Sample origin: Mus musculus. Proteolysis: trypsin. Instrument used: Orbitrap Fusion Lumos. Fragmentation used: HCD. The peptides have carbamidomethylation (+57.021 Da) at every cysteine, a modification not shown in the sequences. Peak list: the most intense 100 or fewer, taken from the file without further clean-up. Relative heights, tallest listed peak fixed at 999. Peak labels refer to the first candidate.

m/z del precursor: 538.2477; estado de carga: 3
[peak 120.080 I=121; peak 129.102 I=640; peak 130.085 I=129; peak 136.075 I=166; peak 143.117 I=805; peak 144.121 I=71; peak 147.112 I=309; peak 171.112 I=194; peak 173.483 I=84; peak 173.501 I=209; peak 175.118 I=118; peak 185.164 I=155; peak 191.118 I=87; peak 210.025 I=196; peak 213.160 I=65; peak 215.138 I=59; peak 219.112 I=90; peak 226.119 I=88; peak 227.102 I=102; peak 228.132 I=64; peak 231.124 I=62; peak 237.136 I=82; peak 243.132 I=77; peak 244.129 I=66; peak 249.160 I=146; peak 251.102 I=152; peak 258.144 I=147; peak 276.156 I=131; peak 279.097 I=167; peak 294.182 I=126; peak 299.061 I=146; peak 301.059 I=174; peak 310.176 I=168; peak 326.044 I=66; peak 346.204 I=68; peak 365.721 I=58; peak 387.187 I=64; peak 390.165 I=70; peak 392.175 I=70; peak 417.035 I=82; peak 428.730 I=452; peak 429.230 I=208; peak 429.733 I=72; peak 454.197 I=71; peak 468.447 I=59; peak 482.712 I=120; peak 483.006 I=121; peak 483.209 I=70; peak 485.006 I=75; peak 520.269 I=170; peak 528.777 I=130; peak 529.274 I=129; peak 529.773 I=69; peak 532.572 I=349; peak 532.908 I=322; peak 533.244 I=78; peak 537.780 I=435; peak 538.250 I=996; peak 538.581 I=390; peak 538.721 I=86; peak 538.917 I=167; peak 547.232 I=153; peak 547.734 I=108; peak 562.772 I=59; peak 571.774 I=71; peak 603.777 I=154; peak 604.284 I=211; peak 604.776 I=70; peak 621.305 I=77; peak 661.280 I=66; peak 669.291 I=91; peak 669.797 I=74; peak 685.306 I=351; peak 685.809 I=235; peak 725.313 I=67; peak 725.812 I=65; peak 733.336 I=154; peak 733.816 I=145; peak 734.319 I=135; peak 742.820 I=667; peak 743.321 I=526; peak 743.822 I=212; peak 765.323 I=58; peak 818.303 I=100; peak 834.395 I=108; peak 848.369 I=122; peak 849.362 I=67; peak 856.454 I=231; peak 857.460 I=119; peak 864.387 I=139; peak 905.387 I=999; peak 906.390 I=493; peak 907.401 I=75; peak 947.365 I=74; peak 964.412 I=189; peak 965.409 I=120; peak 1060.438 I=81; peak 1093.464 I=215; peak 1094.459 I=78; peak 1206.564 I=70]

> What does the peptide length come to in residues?
Residues: 13.

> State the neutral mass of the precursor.
A neutral mass of 1611.721 Da follows from (m/z − 1.00728) × 3.

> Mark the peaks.
y1-H2O 129.102, y1-NH3 130.085, imm(Y) 136.075, y1 147.112, int LE-CO 215.138, b2-H2O 226.119, b2-NH3 227.102, int LE 243.132, b2 244.129, int DY-CO 251.102, y2-H2O 258.144, y2 276.156, int DY 279.097, y3-H2O 387.187, b3-NH3 390.165, y7^2+ 454.197, y8^2+ 482.712, y8^2+ isotope 483.209, b4 520.269, p-NH3^3+ 532.572, p-NH3^3+ isotope 532.908, p-NH3^3+ 2nd isotope 533.244, p^3+ 538.250, p^3+ isotope 538.581, p^3+ 2nd isotope 538.917, y9^2+ 547.232, y9^2+ isotope 547.734, y10^2+ 603.777, y10^2+ isotope 604.284, b11^2+ 669.291, b11^2+ isotope 669.797, y11^2+ 685.306, y11^2+ isotope 685.809, b12-NH3^2+ 725.313, b12-NH3^2+ isotope 725.812, b12^2+ 733.816, b12^2+ isotope 734.319, y12^2+ 742.820, y12^2+ isotope 743.321, y12^2+ 2nd isotope 743.822, b7-H2O 848.369, b8-H2O 905.387, b8-H2O isotope 906.390, b8-H2O 2nd isotope 907.401, y8 964.412, y8 isotope 965.409, y9 1093.464, y9 isotope 1094.459, y10 1206.564

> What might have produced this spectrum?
{"KDYLEGCGREEEK": 0.99}